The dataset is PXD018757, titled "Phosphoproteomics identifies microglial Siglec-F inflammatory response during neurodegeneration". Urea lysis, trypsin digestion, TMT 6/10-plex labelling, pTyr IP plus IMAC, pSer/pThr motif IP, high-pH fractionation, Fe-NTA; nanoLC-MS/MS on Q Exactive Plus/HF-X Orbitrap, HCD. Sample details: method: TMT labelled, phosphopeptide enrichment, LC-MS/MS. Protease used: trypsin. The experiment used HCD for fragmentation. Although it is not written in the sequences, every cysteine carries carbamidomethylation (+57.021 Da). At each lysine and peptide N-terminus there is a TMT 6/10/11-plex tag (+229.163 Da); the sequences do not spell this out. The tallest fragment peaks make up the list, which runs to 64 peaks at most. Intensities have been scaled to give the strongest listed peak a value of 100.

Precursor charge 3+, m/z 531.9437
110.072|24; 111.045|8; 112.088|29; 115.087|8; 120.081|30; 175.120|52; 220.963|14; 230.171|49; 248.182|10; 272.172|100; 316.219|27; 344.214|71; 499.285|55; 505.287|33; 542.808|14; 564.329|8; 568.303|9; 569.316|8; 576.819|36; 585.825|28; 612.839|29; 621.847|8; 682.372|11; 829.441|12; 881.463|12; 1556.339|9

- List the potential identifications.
  NPPSGFVRAS[Phospho]PR
Assignment confidence: very strong

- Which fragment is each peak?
  112.09 (imm R-NH3) | 120.08 (imm F) | 175.12 (y1) | 230.17 (cleaved tag) | 272.17 (y2) | 316.22 (a1) | 344.21 (b1) | 499.29 (precursor-H3PO4³⁺) | 542.81 (b8²⁺) | 569.32 (b9-H2O²⁺) | 576.82 (y11-H3PO4²⁺) | 612.84 (b10-H3PO4²⁺) | 682.37 (b5) | 829.44 (b6)

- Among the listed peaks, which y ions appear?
  y1 and y2.

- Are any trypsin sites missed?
  1 found, after R8.

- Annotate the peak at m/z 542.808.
  The ion b8²⁺ gives the peak at m/z 542.808; it corresponds to the first 8 residues (NPPSGFVR), charge 2+.

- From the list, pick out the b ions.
  b1, b5, b6 and b8.